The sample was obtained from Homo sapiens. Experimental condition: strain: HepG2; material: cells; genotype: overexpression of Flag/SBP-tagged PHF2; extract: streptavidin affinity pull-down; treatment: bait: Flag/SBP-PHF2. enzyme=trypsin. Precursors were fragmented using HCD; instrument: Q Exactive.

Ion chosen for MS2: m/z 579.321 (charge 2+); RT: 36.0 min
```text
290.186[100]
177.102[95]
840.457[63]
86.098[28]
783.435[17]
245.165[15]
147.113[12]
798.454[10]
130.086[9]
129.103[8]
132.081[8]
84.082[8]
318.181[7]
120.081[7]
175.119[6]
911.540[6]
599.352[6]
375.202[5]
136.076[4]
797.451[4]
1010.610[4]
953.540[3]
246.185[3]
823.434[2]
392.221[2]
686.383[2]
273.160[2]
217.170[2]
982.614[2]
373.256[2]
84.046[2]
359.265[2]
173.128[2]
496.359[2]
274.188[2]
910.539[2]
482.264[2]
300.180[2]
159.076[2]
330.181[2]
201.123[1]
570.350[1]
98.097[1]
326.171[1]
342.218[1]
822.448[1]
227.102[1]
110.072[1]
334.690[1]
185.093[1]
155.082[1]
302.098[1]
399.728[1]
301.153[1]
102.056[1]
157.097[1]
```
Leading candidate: [+57.0215]-FIGPSPEVVR
Match probability: 80%
Could also be: none in contention
Neutral mass: 1156.627 Da
Explained peaks: {"imm(E-H2O)": 84.05, "imm(L/I)": 86.10, "imm(E)": 102.06, "imm(F)": 120.08, "int GP": 155.08, "int PS-CO": 157.10, "y1": 175.12, "a1": 177.10, "int PS": 185.09, "int PE": 227.10, "y2": 274.19, "a2": 290.19, "y5++": 300.18, "b2": 318.18, "int PEV": 326.17, "y6-H2O++": 334.69, "y3": 373.26, "b3": 375.20, "y7++": 392.22, "y5": 599.35, "y6": 686.38, "y7": 783.44, "y8-H2O": 822.45, "y8-NH3": 823.43, "y8": 840.46, "y9": 953.54}